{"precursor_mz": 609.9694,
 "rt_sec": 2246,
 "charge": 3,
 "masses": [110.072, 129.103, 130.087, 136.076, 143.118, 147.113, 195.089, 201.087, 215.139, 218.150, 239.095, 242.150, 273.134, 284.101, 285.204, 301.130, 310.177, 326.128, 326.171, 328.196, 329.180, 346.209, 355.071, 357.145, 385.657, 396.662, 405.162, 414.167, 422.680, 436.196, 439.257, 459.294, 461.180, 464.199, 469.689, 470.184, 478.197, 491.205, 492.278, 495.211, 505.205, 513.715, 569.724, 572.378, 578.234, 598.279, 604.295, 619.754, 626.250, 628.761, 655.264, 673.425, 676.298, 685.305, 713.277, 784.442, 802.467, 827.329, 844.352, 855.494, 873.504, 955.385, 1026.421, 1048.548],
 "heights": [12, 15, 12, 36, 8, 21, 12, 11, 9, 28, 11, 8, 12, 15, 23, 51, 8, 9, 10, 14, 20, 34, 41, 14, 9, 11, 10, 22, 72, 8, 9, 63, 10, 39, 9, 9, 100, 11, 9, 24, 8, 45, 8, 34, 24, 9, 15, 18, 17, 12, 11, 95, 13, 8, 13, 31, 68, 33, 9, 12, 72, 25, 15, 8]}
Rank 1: YHGHMSGGQAETLLQAK
Probability: 0.99
Formula: C78H122N24O25S; Precursor mass error: +7.1 ppm; Intensity explained: 75%; Bonds covered: 14 of 16; Protein: Tyrosine-protein phosphatase non-receptor type 6 (PTPN6, P29350); Organism: Homo sapiens; Observed mass: 1826.886 Da; Residues the ladder does not order: Y1-H2, G3-H4
Fragment ions: 147.113 [y1], 218.150 [y2], 346.209 [y3], 459.294 [y4], 572.378 [y5], 673.425 [y6], 802.467 [y7], 873.504 [y8], 301.130 [b2], 495.211 [b4], 626.250 [b5], 713.277 [b6], 357.145 [b6 2+], 385.657 [b7 2+], 827.329 [b8], 414.167 [b8 2+], 955.385 [b9], 478.197 [b9 2+], 1026.421 [b10], 513.715 [b10 2+], 578.234 [b11 2+], 628.761 [b12 2+], 685.305 [b13 2+], 129.103 [y1-H2O], 130.087 [y1-NH3], 328.196 [y3-H2O], 329.180 [y3-NH3], 855.494 [y8-H2O], 492.278 [y9-H2O 2+], 405.162 [b8-H2O 2+], 505.205 [b10-NH3 2+], 569.724 [b11-NH3 2+], 619.754 [b12-H2O 2+], 676.298 [b13-H2O 2+], 273.134 [a2], 604.295 [precursor-NH3 3+], 195.089 [internal-HG], 201.087 [internal-AE], 215.139 [internal-TL], 242.150 [internal-LQ], 326.128 [internal-GHM], 110.072 [immonium H], 136.076 [immonium Y]

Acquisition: The sample was obtained from Homo sapiens. The fragmentation method was HCD.